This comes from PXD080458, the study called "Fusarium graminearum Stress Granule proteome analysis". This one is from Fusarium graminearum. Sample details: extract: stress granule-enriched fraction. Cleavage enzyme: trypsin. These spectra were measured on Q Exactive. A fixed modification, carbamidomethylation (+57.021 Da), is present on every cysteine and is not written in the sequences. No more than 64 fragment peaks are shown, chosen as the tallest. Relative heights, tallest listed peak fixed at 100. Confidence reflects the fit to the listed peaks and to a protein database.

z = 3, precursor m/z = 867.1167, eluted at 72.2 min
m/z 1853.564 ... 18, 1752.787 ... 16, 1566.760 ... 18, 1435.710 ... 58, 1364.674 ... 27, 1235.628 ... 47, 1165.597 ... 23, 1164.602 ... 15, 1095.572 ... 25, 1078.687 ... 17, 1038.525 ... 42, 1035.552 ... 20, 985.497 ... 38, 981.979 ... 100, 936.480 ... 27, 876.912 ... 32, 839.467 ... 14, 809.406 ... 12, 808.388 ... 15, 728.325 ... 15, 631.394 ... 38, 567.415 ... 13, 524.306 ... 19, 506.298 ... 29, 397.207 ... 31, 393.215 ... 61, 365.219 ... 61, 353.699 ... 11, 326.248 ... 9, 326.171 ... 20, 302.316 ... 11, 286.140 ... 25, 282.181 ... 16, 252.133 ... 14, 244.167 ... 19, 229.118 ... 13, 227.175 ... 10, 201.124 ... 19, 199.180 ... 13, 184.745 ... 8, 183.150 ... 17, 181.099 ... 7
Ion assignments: 981.979 y17^2 | 393.215 b4-H2O | 1435.710 y12 | 1235.628 y10 | 1038.525 y18^2 | 876.912 y15^2 | 397.207 internal-PLDA | 506.298 b5-H2O | 936.480 y7 | 1364.674 y11 | 1035.552 y8 | 326.171 internal-PLD | 201.124 internal-LD-CO | 524.306 b5 | 1566.760 y13 | 282.181 internal-PAI | 1164.602 y9 | 808.388 y6 | 229.118 internal-LD | 199.180 internal-IL-CO | 227.175 internal-IL
Call: EPAILLPLDAMAEAEVKEEEVFR, secure, 99%
Mods: none
Calculated mass: 2598.3251 Da
Mass error: +1.2 ppm
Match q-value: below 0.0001
From protein: Small ribosomal subunit protein bS6m (FUG_LOCUS477401, A0A4U9EPI7)
Position in protein: 227-249
Precursor neutral mass: 2598.328 Da
Order taken from the database: E1-L5, P7-L8, D9-A10, E18-R23